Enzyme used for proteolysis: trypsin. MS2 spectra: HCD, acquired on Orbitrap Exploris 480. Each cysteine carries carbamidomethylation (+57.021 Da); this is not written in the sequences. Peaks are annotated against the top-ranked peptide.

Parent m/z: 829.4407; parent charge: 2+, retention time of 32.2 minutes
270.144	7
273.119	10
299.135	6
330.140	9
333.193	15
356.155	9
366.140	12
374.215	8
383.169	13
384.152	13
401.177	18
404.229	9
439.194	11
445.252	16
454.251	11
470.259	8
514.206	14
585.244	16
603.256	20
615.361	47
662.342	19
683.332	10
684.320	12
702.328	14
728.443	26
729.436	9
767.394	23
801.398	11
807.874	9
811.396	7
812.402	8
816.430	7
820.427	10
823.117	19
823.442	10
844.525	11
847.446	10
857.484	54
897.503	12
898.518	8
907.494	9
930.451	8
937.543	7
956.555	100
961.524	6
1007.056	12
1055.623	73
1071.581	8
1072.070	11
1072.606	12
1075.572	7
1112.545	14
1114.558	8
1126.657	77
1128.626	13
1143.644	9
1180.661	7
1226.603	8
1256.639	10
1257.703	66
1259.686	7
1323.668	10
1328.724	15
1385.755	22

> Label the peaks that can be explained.
374.215 = y3 | 445.252 = y4 | 615.361 = y6 | 728.443 = y7 | 857.484 = y8 | 956.555 = y9 | 1055.623 = y10 | 1126.657 = y11 | 1257.703 = y12 | 1328.724 = y13 | 1385.755 = y14 | 273.119 = b3 | 330.140 = b4 | 401.177 = b5 | 603.256 = b7 | 702.328 = b8 | 801.398 = b9 | 383.169 = b5-H2O | 384.152 = b5-NH3 | 514.206 = b6-H2O | 585.244 = b7-H2O | 684.320 = b8-H2O | 820.427 = precursor-H2O^2

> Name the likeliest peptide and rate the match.
SGQGAMAVVELGLAQAR [near certain]

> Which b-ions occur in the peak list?
b3, b4, b5, b7, b8 and b9.

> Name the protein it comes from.
Polyketide synthase type I (MXAN_4530, Q1D3S5), residues 1235 to 1251.

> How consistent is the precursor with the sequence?
With a calculated m/z of 829.4381, the error comes to +3.1 ppm.

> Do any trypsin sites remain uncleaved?
No site was missed.